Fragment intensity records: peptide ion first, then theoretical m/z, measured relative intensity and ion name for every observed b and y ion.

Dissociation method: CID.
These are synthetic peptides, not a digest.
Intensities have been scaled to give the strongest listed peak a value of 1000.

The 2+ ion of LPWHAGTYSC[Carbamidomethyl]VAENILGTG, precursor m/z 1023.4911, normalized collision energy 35
347.193(30) "y4"
397.223(30) "b3"
460.277(10) "y5"
507.246(20) "b9^2"
534.282(50) "b4"
574.320(30) "y6"
587.261(20) "b10^2"
605.319(50) "b5"
636.795(20) "b11^2"
662.341(10) "b6"
672.314(40) "b12^2"
703.362(40) "y7"
736.835(40) "b13^2"
763.389(80) "b7"
774.399(80) "y8"
793.856(370) "b14^2"
850.398(1000) "b15^2"
873.468(70) "y9"
906.941(430) "b16^2"
926.452(270) "b8"
935.451(210) "b17^2"
966.949(120) "y18^2"
985.975(530) "b18^2"
1013.484(50) "b9"
1033.498(20) "y10"
1120.530(40) "y11"
1173.515(110) "b10"
1272.583(240) "b11"
1283.594(30) "y12"
1343.620(170) "b12"
1441.663(30) "y14"
1472.663(190) "b13"
1512.700(20) "y15"
1586.706(140) "b14"
1649.759(40) "y16"
1699.790(150) "b15"
1812.874(20) "b16"
1835.838(10) "y17"

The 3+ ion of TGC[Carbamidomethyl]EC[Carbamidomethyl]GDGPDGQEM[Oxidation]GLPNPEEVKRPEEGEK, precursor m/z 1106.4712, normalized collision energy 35
333.177(20) "y3"
448.150(20) "b4"
462.219(40) "y4"
536.293(40) "y9^2"
591.262(10) "y5"
600.815(60) "y10^2"
608.180(40) "b5"
665.202(10) "b6"
688.315(140) "y6"
713.862(350) "y12^2"
770.884(50) "y13^2"
780.229(300) "b7"
819.410(850) "y14^2"
837.250(20) "b8"
844.416(120) "y7"
875.952(70) "y15^2"
904.463(80) "y16^2"
934.303(10) "b9"
972.511(60) "y8"
977.981(120) "y17^2"
1042.502(150) "y18^2"
1049.330(300) "b10"
1071.579(110) "y9"
1135.042(730) "y20^2"
1192.555(60) "y21^2"
1200.622(40) "y10"
1234.410(40) "b12"
1237.499(230) "b23^2"
1241.082(80) "y22^2"
1269.593(1000) "y23^2"
1315.549(110) "b24^2"
1327.106(50) "y24^2"
1329.664(20) "y11"
1355.617(140) "y25^2"
1363.453(40) "b13"
1364.076(20) "b25^2"
1426.717(80) "y12"
1428.597(60) "b26^2"
1435.632(90) "y26^2"
1500.153(40) "y27^2"
1510.488(20) "b14"
1540.760(10) "y13"
1586.150(20) "b29^2"
1637.813(60) "y14"
1680.594(90) "b16"
1891.689(40) "b18"

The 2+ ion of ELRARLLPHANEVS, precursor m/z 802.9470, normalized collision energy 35
399.235(40) "b3"
426.774(20) "b7^2"
470.272(30) "b4"
519.241(10) "y5"
543.830(80) "b9^2"
568.315(30) "y10^2"
579.349(90) "b10^2"
603.833(20) "y11^2"
626.373(40) "b5"
636.370(190) "b11^2"
656.300(50) "y6"
681.884(50) "y12^2"
700.891(1000) "b12^2"
738.426(890) "y13^2"
739.457(550) "b6"
750.426(510) "b13^2"
753.353(230) "y7"
852.541(110) "b7"
866.437(30) "y8"
949.594(10) "b8"
979.521(30) "y9"
1135.622(30) "y10"
1206.659(90) "y11"

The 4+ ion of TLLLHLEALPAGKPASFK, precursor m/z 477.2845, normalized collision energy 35
215.139(50) "b2"
452.250(20) "y4"
489.277(40) "y14^3"
526.972(90) "y15^3"
564.666(1000) "y16^3"
602.361(70) "y17^3"

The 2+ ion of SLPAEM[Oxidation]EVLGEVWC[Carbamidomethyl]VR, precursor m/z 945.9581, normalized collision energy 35
434.218(70) "y3"
620.297(190) "y4"
719.366(90) "y5"
774.334(20) "b7"
845.900(1000) "y14^2"
848.408(50) "y6"
873.402(50) "b8"
905.430(240) "y7"
986.486(40) "b9"
1018.514(100) "y8"
1043.508(20) "b10"
1117.582(30) "y9"
1172.550(40) "b11"
1246.625(20) "y10"
1271.619(60) "b12"
1393.660(30) "y11"
1457.698(30) "b13"
1617.729(10) "b14"
1716.797(20) "b15"

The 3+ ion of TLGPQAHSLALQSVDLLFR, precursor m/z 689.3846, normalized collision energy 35
215.139(50) "b2"
272.160(20) "b3"
322.187(340) "y2"
435.271(210) "y3"
453.246(30) "b9^2"
488.764(40) "b10^2"
489.274(170) "y8^2"
497.272(20) "b5"
545.306(170) "b11^2"
545.816(240) "y9^2"
548.355(120) "y4"
568.309(30) "b6"
581.335(30) "y10^2"
609.336(680) "b12^2"
637.877(20) "y11^2"
652.852(340) "b13^2"
663.382(690) "y5"
681.393(40) "y12^2"
702.386(80) "b14^2"
705.368(30) "b7"
749.922(20) "y13^2"
759.899(100) "b15^2"
762.451(440) "y6"
785.441(30) "y14^2"
792.400(10) "b8"
816.441(250) "b16^2"
849.483(760) "y7"
872.983(250) "b17^2"
897.997(90) "y16^2"
905.484(60) "b9"
926.507(1000) "y17^2"
946.517(140) "b18^2"
976.521(170) "b10"
977.541(360) "y8"
1089.605(130) "b11"
1090.625(100) "y9"
1161.663(20) "y10"
1217.664(20) "b12"

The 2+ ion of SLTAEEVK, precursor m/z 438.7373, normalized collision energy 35
201.123(270) "b2"
246.181(30) "y2"
302.171(60) "b3"
338.679(40) "y6^2"
375.224(10) "y3"
504.266(40) "y4"
575.304(120) "y5"
631.293(10) "b6"
676.351(1000) "y6"
730.362(20) "b7"

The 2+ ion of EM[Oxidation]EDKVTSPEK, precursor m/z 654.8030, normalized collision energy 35
373.208(1000) "y3"
452.243(167) "y8^2"
460.240(667) "y4"
561.288(833) "y5"
590.282(833) "y10^2"
660.356(500) "y6"
788.451(667) "y7"
903.478(333) "y8"
936.398(333) "b8"
1032.521(500) "y9"
1033.451(333) "b9"
1162.493(333) "b10"

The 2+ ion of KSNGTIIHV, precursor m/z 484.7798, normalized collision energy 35
216.134(10) "b2"
241.160(20) "y4^2"
255.145(160) "y2"
330.177(20) "b3"
368.229(50) "y3"
377.216(10) "y7^2"
387.199(20) "b4"
420.732(10) "y8^2"
426.240(1000) "b8^2"
582.361(10) "y5"
601.330(30) "b6"
639.382(30) "y6"
714.414(380) "b7"
753.425(70) "y7"
840.457(210) "y8"
851.473(30) "b8"

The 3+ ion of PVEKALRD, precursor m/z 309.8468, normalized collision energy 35
134.045(10) "y1"
197.128(100) "b2"
202.119(20) "y3^2"
227.637(20) "b4^2"
237.637(160) "y4^2"
263.155(110) "b5^2"
290.146(180) "y2"
301.685(110) "y5^2"
326.171(90) "b3"
366.206(140) "y6^2"
397.748(30) "b7^2"
403.230(330) "y3"
415.740(1000) "y7^2"
454.266(70) "b4"
474.267(250) "y4"
602.362(40) "y5"

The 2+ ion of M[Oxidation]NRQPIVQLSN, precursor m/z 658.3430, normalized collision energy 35
333.177(170) "y3"
378.695(10) "b6^2"
418.187(70) "b3"
428.229(50) "b7^2"
461.235(360) "y4"
492.258(170) "b8^2"
527.804(130) "y9^2"
546.245(430) "b4"
548.800(280) "b9^2"
560.304(330) "y5"
584.825(330) "y10^2"
592.316(420) "b10^2"
643.298(60) "b5"
673.388(20) "y6"
756.382(650) "b6"
770.441(400) "y7"
855.451(1000) "b7"
898.499(80) "y8"
983.509(530) "b8"
1054.600(30) "y9"
1096.593(410) "b9"

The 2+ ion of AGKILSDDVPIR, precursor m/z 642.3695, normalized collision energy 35
257.161(90) "b3"
285.684(10) "b6^2"
288.203(30) "y2"
343.198(10) "b7^2"
370.245(400) "b4"
385.256(310) "y3"
401.209(20) "y7^2"
457.751(20) "y8^2"
483.329(330) "b5"
484.324(570) "y4"
498.772(20) "b10^2"
514.293(140) "y9^2"
555.314(50) "b11^2"
570.361(130) "b6"
578.340(320) "y10^2"
599.351(230) "y5"
606.851(100) "y11^2"
685.388(120) "b7"
714.378(190) "y6"
800.415(360) "b8"
801.410(830) "y7"
899.483(240) "b9"
914.494(1000) "y8"
996.536(10) "b10"
1027.578(420) "y9"
1109.620(50) "b11"

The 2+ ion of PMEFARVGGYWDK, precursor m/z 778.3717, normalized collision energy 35
229.101(70) "b2"
262.140(200) "y2"
358.143(290) "b3"
412.701(20) "y7^2"
444.723(20) "b8^2"
448.219(370) "y3"
473.234(20) "b9^2"
490.751(20) "y8^2"
505.212(160) "b4"
526.270(30) "y9^2"
554.766(110) "b10^2"
576.249(100) "b5"
599.804(250) "y10^2"
611.282(140) "y4"
647.805(90) "b11^2"
664.325(670) "y11^2"
668.304(240) "y5"
705.319(1000) "b12^2"
725.325(570) "y6"
729.845(710) "y12^2"
732.350(720) "b6"
824.394(400) "y7"
831.418(380) "b7"
888.440(300) "b8"
945.461(300) "b9"
980.495(270) "y8"
1051.532(310) "y9"
1108.524(820) "b10"
1198.600(530) "y10"
1294.604(660) "b11"
1327.643(390) "y11"
1409.631(790) "b12"
1458.683(70) "y12"